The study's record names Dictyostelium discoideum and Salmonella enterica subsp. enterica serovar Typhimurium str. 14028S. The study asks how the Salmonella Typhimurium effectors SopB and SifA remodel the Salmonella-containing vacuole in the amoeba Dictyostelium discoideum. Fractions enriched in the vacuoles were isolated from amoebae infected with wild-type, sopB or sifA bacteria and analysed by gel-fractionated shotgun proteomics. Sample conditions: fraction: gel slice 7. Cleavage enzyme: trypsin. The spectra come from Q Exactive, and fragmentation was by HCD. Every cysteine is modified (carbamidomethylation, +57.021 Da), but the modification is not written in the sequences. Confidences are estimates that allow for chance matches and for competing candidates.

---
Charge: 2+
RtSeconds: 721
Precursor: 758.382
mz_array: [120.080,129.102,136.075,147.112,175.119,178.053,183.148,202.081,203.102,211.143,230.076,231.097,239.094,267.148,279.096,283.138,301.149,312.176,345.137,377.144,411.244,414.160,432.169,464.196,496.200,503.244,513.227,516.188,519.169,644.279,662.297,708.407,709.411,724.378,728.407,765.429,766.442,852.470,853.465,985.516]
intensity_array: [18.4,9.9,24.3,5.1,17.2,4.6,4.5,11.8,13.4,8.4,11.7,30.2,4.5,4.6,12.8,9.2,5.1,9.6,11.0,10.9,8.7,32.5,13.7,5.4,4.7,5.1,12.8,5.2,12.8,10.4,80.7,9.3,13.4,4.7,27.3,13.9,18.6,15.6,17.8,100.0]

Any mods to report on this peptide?
The answer is no.

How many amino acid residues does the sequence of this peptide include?
Length: 14 residues.

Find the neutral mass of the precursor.
The neutral mass is 1514.749 Da, from (m/z − 1.00728) × 2.

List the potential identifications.
TENSVPLIPTSDDK 99%

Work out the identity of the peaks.
147.112	y1
464.196	y4
662.297	y6
985.516	y9
231.097	b2
345.137	b3
432.169	b4
129.102	y1-H2O
644.279	y6-H2O
414.160	b4-H2O
513.227	b5-H2O
203.102	a2
183.148	internal PL-CO
202.081	internal NS
211.143	internal PL
283.138	internal NSV-H2O
301.149	internal NSV
516.188	internal PTSDD

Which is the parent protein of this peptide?
Eukaryotic translation initiation factor 3 subunit D (eif3d, Q554U9, Dictyostelium discoideum), residues 200 to 213.

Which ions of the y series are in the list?
y1, y4, y6 and y9.

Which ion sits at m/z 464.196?
The ion y4 gives the peak at m/z 464.196; it corresponds to the last 4 residues (SDDK), charge 1+.